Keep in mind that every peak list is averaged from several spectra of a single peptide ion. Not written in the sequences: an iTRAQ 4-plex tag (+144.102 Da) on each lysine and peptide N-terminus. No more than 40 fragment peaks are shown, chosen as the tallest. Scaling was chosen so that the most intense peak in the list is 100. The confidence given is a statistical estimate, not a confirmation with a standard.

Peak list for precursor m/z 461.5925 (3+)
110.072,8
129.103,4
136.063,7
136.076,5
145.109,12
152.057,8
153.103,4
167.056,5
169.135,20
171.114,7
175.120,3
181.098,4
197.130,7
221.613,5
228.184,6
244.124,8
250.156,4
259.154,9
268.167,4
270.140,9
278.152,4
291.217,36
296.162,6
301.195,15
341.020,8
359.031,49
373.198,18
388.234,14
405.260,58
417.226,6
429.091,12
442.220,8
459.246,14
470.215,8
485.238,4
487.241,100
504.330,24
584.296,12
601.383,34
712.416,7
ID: NNNPPTPVNK (prob. 0.99)
Modifications: only the fixed ones
Formula: C54[13C]6H99N17[15N]2O18
Order taken from the database: P5-T6
Identified fragments:
  145.11 whole tag
  169.14 internal PV-CO
  197.13 internal PV
  259.15 b1+
  278.15 internal PPT-H2O
  291.22 y1+
  296.16 internal PPT
  301.20 y4++
  373.20 b2+
  388.23 y2-NH3+
  405.26 y2+
  459.25 a3+
  470.22 b3-NH3+
  487.24 b3+
  504.33 y3+
  584.30 b4+
  601.38 y4+

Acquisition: Organism of origin: Plasmodium falciparum. For these spectra the fragmentation method was HCD.